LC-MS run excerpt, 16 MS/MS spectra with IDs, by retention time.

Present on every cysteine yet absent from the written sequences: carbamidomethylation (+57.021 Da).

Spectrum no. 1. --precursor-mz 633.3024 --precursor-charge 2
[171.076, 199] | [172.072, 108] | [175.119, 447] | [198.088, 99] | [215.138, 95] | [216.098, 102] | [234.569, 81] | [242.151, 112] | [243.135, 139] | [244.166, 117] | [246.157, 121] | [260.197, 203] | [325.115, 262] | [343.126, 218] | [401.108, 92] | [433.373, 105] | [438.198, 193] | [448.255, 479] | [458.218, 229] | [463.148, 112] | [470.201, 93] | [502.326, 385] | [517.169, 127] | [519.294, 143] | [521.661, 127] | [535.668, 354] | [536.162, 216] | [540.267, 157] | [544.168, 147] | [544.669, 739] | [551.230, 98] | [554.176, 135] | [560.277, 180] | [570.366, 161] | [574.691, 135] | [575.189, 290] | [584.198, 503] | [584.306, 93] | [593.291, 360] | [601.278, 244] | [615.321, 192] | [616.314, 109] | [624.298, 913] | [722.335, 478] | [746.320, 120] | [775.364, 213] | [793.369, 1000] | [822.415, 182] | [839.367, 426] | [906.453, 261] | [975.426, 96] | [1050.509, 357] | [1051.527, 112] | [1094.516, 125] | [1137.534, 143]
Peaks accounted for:
mz,ion
175.12,y1
593.29,y5
722.34,y6
793.37,y7
906.45,y8
1050.51,y10
1137.53,y11
216.10,b2
775.36,y7-H2O
198.09,b2-H2O
343.13,b4-NH3
624.30,p-H2O 2+
Rank 1: QSGSLAESETTR
Confidence: 0.99
Mods: none

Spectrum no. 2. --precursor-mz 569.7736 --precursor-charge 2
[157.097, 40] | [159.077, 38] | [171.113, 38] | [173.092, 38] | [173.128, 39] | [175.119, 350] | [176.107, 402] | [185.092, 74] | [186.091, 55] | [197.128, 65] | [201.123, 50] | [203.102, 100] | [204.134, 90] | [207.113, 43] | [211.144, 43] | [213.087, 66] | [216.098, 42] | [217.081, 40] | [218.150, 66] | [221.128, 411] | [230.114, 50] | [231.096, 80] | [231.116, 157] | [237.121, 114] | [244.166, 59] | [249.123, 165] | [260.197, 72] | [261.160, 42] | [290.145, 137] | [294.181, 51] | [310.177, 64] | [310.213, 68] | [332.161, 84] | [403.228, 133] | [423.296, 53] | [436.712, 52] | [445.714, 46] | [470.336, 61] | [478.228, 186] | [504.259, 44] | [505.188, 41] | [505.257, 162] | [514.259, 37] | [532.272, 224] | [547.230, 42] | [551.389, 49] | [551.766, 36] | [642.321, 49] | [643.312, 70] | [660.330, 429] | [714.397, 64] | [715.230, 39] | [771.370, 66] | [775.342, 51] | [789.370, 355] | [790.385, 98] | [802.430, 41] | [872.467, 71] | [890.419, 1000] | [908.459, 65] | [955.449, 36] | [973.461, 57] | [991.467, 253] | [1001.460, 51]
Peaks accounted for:
mz,ion
175.12,y1
290.15,y2
403.23,y3
532.27,y4
660.33,y5
789.37,y6
890.42,y7
445.71,y7 2+
991.47,y8
249.12,b2
514.26,y4-H2O
642.32,y5-H2O
436.71,y7-H2O 2+
973.46,y8-H2O
332.16,b3-H2O
221.13,a2
185.09,int TT-H2O
203.10,int TT
213.09,int TE-H2O
231.10,int TE
Rank 1: FTTEQEIDR
Confidence: 0.99
Mods: none

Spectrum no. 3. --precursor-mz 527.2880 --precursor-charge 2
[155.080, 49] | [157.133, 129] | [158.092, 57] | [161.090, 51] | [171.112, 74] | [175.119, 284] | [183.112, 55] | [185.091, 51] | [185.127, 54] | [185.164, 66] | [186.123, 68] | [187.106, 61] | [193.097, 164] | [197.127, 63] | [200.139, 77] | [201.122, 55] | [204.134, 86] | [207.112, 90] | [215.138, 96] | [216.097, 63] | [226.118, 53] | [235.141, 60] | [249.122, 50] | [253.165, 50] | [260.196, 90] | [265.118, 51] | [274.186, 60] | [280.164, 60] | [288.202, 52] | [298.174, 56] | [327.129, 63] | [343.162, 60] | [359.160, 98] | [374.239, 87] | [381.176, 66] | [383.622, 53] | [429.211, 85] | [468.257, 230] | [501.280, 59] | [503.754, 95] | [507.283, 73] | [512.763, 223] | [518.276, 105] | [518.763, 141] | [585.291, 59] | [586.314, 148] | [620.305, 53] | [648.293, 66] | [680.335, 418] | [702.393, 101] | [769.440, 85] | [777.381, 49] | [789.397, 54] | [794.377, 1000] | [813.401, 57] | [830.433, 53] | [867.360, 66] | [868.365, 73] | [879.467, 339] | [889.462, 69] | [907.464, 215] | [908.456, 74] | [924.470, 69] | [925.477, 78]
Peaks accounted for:
mz,ion
260.20,y2
374.24,y3
586.31,y5
468.26,b4
680.34,b6
794.38,b7
907.46,b8
226.12,b4-NH3 2+
879.47,a8
327.13,int PDN
343.16,int DNI
Rank 1: (pyro)-QSLRPDNIK
Confidence: 0.90
Mods: cyclisation to pyroglutamate on the N-terminus

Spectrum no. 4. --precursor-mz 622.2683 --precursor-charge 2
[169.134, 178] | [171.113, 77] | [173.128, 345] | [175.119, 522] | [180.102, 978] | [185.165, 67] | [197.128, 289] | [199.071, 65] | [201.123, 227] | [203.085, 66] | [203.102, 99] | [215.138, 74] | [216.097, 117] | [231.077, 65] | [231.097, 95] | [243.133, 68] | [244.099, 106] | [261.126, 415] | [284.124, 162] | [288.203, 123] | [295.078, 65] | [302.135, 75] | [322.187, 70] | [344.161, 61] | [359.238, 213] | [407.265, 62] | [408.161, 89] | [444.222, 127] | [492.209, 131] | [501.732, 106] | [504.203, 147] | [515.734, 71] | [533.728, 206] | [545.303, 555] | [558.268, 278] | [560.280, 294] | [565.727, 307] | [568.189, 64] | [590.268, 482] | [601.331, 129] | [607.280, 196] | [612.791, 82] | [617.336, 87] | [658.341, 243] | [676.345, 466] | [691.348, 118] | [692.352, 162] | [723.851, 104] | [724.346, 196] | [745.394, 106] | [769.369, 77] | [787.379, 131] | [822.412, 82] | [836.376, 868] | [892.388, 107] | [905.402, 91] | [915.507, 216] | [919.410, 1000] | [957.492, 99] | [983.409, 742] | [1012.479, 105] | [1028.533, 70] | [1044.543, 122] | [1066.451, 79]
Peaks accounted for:
mz,ion
175.12,y1
288.20,y2
359.24,y3
545.30,y5
676.35,y6
836.38,y7
983.41,y8
492.21,y8 2+
565.73,y9 2+
261.13,b2
408.16,b3
568.19,b4
919.41,y8-CH4SO
1066.45,y9-CH4SO
533.73,y9-CH4SO 2+
197.13,b2-CH4SO
344.16,b3-CH4SO
590.27,p-CH4SO 2+
Rank 1: LM(ox)M(ox)CMGEAIR
Confidence: 0.99
Mods: oxidation on M2 and oxidation on M3

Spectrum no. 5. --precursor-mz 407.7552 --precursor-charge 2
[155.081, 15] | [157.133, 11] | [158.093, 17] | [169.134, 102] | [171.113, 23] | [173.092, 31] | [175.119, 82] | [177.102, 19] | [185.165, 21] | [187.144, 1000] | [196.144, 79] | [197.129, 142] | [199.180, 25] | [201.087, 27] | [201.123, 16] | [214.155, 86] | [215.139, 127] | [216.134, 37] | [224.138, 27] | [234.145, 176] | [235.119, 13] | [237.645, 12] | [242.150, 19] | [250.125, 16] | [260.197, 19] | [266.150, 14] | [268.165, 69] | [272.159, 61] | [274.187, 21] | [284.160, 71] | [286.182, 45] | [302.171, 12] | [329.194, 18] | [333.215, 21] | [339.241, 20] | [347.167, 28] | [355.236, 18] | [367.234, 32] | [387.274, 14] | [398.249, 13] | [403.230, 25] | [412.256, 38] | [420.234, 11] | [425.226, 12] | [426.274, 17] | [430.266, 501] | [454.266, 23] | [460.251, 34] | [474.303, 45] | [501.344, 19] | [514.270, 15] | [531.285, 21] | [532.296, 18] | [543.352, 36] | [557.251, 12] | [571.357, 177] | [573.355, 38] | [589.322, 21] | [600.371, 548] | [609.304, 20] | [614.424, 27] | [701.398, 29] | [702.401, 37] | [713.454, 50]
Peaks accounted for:
mz,ion
234.15,y2
333.22,y3
430.27,y4
543.35,y5
600.37,y6
713.45,y7
215.14,b2
272.16,b3
216.13,y2-H2O
412.26,y4-H2O
197.13,b2-H2O
367.23,b4-H2O
187.14,a2
171.11,int LG
266.15,int PVS-H2O
268.17,int GLP
284.16,int PVS
Rank 1: TLGLPVSK
Confidence: 0.99
Mods: none

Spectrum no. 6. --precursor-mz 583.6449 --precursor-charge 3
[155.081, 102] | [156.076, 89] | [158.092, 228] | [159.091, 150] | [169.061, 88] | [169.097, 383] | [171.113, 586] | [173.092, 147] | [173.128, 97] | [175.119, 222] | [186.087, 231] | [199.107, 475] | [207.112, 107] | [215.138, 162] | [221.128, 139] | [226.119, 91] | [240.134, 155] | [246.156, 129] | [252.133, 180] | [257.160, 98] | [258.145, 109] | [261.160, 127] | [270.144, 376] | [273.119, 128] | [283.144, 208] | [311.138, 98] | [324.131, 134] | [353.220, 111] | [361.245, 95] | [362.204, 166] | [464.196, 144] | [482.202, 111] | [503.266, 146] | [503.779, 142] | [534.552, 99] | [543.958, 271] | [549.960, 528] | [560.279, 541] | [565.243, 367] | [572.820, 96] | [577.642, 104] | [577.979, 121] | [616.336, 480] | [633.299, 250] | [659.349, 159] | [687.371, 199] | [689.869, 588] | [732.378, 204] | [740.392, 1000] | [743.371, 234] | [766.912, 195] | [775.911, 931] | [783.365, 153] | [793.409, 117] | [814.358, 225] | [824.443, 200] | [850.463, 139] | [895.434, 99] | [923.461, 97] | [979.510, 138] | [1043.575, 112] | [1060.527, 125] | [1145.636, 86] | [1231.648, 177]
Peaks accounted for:
mz,ion
362.20,y3
687.37,y6
1043.58,y9
572.82,y10 2+
616.34,y11 2+
689.87,y12 2+
740.39,y13 2+
775.91,y14 2+
824.44,y15 2+
549.96,y15 3+
199.11,b2
270.14,b3
257.16,y2-H2O
258.15,y2-NH3
173.09,y3-NH3 2+
766.91,y14-H2O 2+
252.13,b3-H2O
171.11,a2
577.64,p-H2O 3+
169.10,int PA
577.98,p-H2O 3+ M+1
Rank 1: TPATFSTSLRPEVSQK
Confidence: 0.99
Mods: none

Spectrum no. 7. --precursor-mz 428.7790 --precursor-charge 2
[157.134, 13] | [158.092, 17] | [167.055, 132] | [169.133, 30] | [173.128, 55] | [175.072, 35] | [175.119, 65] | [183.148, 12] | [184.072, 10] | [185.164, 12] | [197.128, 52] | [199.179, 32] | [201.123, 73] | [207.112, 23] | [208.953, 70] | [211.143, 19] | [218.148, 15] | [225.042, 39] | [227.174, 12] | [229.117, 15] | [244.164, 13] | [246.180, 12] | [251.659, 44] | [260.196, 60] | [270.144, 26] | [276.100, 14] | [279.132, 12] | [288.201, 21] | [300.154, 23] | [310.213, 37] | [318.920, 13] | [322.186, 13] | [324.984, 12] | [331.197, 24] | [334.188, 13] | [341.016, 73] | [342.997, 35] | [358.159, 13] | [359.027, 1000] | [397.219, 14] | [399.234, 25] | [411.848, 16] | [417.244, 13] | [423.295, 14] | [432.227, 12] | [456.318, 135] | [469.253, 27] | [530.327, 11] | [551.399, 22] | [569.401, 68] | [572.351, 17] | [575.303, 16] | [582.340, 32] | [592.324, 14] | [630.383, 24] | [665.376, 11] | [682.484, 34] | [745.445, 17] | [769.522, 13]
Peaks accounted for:
mz,ion
260.20,y2
456.32,y4
569.40,y5
682.48,y6
769.52,y7
175.07,b2
270.14,b3-H2O
Rank 1: SSILPVLK
Confidence: 0.90
Mods: none

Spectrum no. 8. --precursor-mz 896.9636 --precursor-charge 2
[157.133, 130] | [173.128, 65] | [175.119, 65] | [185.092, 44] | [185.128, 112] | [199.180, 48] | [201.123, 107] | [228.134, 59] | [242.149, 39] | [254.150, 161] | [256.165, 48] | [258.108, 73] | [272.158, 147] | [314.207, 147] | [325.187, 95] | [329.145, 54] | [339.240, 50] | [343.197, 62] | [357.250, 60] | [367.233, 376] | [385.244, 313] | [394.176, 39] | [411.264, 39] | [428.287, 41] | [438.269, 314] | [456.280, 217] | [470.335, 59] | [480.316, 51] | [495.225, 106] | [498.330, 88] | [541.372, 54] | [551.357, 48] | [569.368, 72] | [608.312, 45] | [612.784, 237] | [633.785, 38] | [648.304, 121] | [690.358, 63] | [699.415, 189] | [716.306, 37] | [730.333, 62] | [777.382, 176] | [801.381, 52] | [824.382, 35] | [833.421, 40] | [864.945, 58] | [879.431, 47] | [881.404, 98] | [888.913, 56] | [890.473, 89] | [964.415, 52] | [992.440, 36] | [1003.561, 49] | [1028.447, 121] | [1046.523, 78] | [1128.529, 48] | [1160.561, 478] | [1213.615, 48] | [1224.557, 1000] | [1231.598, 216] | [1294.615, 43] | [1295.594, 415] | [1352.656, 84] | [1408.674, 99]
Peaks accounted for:
mz,ion
394.18,y3
495.23,y4
608.31,y5
824.38,y7
881.40,y8
1028.45,y9
1224.56,y11
612.78,y11 2+
1295.59,y12
648.30,y12 2+
1408.67,y13
185.13,b2
272.16,b3
385.24,b4
498.33,b5
569.37,b6
1160.56,y11-CH4SO
1231.60,y12-CH4SO
254.15,b3-H2O
367.23,b4-H2O
480.32,b5-H2O
551.36,b6-H2O
157.13,a2
357.25,a4
470.34,a5
541.37,a6
173.13,int IS-CO
201.12,int IS
314.21,int ISL
Rank 1: AISLLAPVM(ox)GSEITCSK
Confidence: 0.99
Mods: oxidation on M9

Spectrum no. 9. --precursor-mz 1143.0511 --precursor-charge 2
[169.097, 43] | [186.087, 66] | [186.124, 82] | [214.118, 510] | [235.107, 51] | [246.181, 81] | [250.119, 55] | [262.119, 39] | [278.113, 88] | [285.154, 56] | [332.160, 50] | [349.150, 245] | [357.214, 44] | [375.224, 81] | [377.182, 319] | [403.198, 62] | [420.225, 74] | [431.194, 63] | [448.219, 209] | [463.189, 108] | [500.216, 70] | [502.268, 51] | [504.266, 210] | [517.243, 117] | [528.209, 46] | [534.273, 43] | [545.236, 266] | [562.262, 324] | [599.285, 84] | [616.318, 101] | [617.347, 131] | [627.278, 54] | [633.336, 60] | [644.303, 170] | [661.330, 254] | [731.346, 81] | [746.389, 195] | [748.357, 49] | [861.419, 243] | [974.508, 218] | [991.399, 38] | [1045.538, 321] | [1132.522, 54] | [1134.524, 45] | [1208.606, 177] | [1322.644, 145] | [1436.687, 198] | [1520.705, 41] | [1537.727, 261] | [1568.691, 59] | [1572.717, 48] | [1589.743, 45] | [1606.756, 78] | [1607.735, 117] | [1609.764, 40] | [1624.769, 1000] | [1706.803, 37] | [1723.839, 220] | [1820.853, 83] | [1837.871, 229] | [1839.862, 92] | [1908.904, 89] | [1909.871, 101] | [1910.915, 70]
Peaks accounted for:
mz,ion
246.18,y2
375.22,y3
504.27,y4
617.35,y5
746.39,y6
861.42,y7
974.51,y8
1045.54,y9
1208.61,y10
1322.64,y11
1436.69,y12
1537.73,y13
1624.77,y14
1723.84,y15
1837.87,y16
1908.90,y17
214.12,b2
377.18,b3
448.22,b4
562.26,b5
661.33,b6
748.36,b7
357.21,y3-H2O
1520.71,y13-NH3
1606.76,y14-H2O
1607.74,y14-NH3
1706.80,y15-NH3
1820.85,y16-NH3
431.19,b4-NH3
545.24,b5-NH3
644.30,b6-NH3
186.12,a2
420.23,a4
633.34,a6
1134.52,p-NH3 2+
186.09,int AN
235.11,int YA
250.12,int NY-CO
278.11,int NY
285.15,int ANV
349.15,int NYA
Rank 1: VNYANVSTNNYALDEIEEVK
Confidence: 0.99
Mods: none

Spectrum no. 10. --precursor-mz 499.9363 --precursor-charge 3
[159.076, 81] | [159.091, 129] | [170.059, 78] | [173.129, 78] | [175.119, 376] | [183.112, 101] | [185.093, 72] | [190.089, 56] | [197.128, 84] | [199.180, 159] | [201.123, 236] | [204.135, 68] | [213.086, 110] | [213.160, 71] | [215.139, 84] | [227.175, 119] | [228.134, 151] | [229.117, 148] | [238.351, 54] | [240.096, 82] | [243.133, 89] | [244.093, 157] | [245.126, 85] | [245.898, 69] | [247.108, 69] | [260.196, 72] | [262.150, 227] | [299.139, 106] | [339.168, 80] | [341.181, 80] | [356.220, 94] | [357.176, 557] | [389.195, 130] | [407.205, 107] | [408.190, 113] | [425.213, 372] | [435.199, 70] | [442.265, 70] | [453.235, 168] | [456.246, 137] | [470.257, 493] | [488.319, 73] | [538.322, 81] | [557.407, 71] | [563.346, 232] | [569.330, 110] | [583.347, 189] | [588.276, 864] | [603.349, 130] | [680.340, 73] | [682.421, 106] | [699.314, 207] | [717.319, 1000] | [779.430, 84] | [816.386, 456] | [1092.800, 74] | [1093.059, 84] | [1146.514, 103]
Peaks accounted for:
mz,ion
175.12,y1
262.15,y2
425.21,y3
588.28,y4
717.32,y5
816.39,y6
228.13,b2
357.18,b3
470.26,b4
583.35,b5
245.13,y2-NH3
407.21,y3-H2O
408.19,y3-NH3
699.31,y5-H2O
339.17,b3-H2O
453.24,b4-NH3
442.27,a4
199.18,int LL-CO
201.12,int VE-CO
213.16,int LV
215.14,int EL-CO
227.18,int LL
229.12,int VE
243.13,int EL
244.09,int NE
356.22,int ELL
Rank 1: INELLVVEYYSR
Confidence: 0.99
Mods: none

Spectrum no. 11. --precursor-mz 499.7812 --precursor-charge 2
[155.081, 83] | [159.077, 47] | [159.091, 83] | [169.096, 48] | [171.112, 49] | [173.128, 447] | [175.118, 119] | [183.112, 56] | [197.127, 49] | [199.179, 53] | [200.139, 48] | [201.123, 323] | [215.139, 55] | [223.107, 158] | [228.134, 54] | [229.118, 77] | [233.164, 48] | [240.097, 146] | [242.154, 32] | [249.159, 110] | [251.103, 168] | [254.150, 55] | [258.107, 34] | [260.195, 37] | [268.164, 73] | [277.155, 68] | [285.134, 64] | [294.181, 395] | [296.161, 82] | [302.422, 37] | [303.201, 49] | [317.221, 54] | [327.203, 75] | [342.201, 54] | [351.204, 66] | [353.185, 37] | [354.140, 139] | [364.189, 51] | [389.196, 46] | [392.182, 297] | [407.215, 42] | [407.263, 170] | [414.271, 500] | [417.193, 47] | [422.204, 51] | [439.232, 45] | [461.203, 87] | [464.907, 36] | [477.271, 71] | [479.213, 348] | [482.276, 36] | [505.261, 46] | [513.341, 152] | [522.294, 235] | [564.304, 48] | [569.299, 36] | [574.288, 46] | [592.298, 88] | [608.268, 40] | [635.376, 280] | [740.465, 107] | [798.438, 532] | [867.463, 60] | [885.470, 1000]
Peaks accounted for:
mz,ion
294.18,y2
407.26,y3
522.29,y4
635.38,y5
798.44,y6
885.47,y7
201.12,b2
364.19,b3
477.27,b4
592.30,b5
277.16,y2-NH3
505.26,y4-NH3
867.46,y7-H2O
183.11,b2-H2O
574.29,b5-H2O
173.13,a2
564.30,a5
223.11,int SY-CO
229.12,int LD
251.10,int SY
342.20,int LDI
392.18,int YLD
479.21,int SYLD
Rank 1: ISYLDIFK
Confidence: 0.99
Mods: none

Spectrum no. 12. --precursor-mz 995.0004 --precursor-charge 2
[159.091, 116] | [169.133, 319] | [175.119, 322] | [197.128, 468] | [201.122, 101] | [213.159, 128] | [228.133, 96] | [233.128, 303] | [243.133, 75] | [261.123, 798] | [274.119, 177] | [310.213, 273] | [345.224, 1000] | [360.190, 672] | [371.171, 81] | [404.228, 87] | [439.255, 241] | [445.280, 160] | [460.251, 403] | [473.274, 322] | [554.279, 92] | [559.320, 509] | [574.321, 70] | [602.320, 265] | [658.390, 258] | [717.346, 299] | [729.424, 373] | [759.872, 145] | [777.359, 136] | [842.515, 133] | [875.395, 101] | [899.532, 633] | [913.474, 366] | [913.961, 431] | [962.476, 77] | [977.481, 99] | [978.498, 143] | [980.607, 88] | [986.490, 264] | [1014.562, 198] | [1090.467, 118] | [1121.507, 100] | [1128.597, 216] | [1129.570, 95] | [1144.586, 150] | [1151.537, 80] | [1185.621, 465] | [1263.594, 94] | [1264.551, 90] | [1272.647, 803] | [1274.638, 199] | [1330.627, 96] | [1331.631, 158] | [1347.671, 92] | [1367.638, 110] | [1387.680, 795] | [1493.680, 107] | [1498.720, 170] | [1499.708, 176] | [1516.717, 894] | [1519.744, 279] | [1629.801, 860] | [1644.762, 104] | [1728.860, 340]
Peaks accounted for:
mz,ion
175.12,y1
345.22,y3
460.25,y4
559.32,y5
658.39,y6
729.42,y7
842.52,y8
899.53,y9
1014.56,y10
1128.60,y11
1185.62,y12
1272.65,y13
1387.68,y14
1516.72,y15
1629.80,y16
1728.86,y17
913.47,y18 2+
261.12,b2
360.19,b3
473.27,b4
602.32,b5
717.35,b6
1090.47,b10
1331.63,b13
1644.76,b16
1498.72,y15-H2O
1499.71,y15-NH3
233.13,a2
445.28,a4
574.32,a5
986.49,p-NH3 2+
169.13,int PV-CO
197.13,int PV
213.16,int VL
243.13,int LE
310.21,int PVL
439.26,int PVLE
554.28,int PVLED
Rank 1: YPVLEDSGNDGLAVVDGLR
Confidence: 0.99
Mods: none

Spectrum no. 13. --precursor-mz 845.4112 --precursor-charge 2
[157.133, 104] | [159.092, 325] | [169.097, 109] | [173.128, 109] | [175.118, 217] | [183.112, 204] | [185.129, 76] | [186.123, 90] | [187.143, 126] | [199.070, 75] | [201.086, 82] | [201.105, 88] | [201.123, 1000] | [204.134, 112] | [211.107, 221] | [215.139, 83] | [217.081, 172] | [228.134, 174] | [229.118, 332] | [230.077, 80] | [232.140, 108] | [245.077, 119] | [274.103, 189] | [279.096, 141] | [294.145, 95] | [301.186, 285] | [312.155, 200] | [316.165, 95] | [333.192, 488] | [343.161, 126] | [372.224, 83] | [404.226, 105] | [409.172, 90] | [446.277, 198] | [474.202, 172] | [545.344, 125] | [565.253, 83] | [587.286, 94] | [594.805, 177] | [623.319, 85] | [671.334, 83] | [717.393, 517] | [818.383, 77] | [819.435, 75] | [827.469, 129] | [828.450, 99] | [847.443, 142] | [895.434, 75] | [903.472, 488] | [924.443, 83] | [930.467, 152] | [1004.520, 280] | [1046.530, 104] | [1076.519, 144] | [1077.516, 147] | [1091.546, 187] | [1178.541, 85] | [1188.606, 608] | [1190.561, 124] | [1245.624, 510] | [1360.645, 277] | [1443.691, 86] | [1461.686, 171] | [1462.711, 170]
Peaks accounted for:
mz,ion
333.19,y2
446.28,y3
545.34,y4
717.39,y6
903.47,y7
1004.52,y8
1091.55,y9
1188.61,y10
594.81,y10 2+
1245.62,y11
623.32,y11 2+
1360.65,y12
1461.69,y13
229.12,b2
316.17,y2-NH3
1443.69,y13-H2O
211.11,b2-H2O
312.16,b3-H2O
201.12,a2
199.07,int TD-H2O
217.08,int TD
274.10,int TDG
343.16,int GPST
159.09,immonium W
Rank 1: EVTDGPSTWGDVLWK
Confidence: 0.99
Mods: none

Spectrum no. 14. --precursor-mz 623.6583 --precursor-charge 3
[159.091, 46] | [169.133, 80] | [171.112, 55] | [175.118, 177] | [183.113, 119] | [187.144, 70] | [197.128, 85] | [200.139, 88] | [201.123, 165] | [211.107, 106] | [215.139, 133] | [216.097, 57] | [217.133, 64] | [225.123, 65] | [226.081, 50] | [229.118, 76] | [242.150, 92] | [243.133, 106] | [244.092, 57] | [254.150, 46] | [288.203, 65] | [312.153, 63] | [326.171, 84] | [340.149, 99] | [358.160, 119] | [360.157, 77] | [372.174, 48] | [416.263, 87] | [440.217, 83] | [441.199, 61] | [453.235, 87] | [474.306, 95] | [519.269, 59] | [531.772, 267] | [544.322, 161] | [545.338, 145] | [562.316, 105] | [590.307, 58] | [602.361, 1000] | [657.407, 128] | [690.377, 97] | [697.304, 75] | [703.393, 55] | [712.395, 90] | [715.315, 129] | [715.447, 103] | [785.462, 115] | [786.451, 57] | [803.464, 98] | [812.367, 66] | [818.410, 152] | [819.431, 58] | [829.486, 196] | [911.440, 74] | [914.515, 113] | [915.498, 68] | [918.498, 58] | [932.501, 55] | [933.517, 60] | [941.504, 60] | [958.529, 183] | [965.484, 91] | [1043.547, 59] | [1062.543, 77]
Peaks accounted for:
mz,ion
175.12,y1
474.31,y4
545.34,y5
602.36,y6
715.45,y7
829.49,y8
958.53,y9
229.12,b2
358.16,b3
715.32,b6
812.37,b7
911.44,b8
941.50,y9-NH3
211.11,b2-H2O
340.15,b3-H2O
453.24,b4-H2O
697.30,b6-H2O
201.12,a2
169.13,int PV-CO
171.11,int IG
197.13,int PV
215.14,int EL-CO
216.10,int GAS
225.12,int EL-H2O
226.08,int EN-H2O
242.15,int IGA
243.13,int EL
244.09,int EN
312.15,int DPV
326.17,int PVE
372.17,int ELE
441.20,int EDPV
Rank 1: EVELEDPVENIGASLVR
Confidence: 0.99
Mods: none

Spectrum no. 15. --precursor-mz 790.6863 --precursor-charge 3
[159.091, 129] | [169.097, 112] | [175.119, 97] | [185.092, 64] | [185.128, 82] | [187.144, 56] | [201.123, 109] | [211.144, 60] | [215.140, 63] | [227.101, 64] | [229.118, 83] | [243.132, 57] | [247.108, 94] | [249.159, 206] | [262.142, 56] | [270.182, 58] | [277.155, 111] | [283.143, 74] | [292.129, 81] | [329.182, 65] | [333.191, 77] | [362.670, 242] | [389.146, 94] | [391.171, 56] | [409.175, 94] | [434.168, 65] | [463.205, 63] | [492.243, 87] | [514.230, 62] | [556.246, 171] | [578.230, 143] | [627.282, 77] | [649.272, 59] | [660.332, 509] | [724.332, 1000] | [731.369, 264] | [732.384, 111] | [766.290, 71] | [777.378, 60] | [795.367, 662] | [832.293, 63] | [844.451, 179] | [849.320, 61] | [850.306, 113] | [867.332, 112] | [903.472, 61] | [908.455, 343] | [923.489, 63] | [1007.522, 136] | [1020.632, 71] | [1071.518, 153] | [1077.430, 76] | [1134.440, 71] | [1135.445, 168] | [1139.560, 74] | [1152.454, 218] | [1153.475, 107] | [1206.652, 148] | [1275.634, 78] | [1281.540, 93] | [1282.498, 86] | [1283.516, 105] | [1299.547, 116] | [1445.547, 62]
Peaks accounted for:
mz,ion
262.14,y2
409.18,y3
556.25,y4
627.28,y5
724.33,y6
362.67,y6 2+
795.37,y7
908.46,y8
1071.52,y9
292.13,b2
766.29,b6
867.33,b7
1152.45,b10
1299.55,b11
391.17,y3-H2O
492.24,y4-CH4SO
660.33,y6-CH4SO
731.37,y7-CH4SO
844.45,y8-CH4SO
1007.52,y9-CH4SO
389.15,b3-NH3
849.32,b7-H2O
850.31,b7-NH3
1077.43,b9-H2O
1134.44,b10-H2O
1135.45,b10-NH3
1282.50,b11-NH3
169.10,int AP
185.13,int IA
187.14,int TL-CO
201.12,int LD-CO
215.14,int TL
229.12,int LD
249.16,int YI-CO
277.16,int YI
329.18,int NTL
463.21,int PAFM(ox)
578.23,int PAFM(ox)D
Rank 1: QYNMDNTLDGFYIAPAFM(ox)DK
Confidence: 0.99
Mods: oxidation on M18

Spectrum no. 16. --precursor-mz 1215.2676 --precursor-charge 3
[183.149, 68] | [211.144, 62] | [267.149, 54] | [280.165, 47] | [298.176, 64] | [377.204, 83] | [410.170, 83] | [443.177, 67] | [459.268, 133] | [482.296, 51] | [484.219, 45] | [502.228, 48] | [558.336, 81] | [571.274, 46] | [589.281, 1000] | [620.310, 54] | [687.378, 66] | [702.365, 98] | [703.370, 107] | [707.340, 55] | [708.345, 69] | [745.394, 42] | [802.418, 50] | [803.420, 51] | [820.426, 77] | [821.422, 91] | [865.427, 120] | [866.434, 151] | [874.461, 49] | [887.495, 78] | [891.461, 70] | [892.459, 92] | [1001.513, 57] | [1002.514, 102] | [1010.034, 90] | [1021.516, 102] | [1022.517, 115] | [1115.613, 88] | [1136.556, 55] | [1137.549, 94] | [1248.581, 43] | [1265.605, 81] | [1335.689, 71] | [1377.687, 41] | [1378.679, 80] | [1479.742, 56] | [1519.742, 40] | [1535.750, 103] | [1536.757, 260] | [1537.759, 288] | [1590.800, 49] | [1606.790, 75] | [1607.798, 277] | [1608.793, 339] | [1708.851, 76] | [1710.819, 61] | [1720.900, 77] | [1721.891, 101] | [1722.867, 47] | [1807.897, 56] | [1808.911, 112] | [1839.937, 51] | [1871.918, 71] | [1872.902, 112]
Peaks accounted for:
mz,ion
459.27,y4
558.34,y5
687.38,y6
887.50,y8
1002.51,y9
1115.61,y10
1335.69,y12
1607.80,y15
1708.85,y16
1871.92,y17
502.23,b5
484.22,b5-H2O
1608.79,y15 M+1
Rank 1: QSQSAPLTVEEQIM(ox)TIYTGTNGYLDSLEVGQVR
Confidence: 0.90
Mods: oxidation on M14

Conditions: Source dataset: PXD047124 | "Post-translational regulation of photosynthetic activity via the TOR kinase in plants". The analysed material came from Nicotiana benthamiana. Conditions of this sample: material: leaf; treatment: biotin labelling; time: 30 min; extract: streptavidin enrichment of biotinylated proteins. Proteins were subjected to digestion with trypsin. Instrument and fragmentation method: Q Exactive, HCD.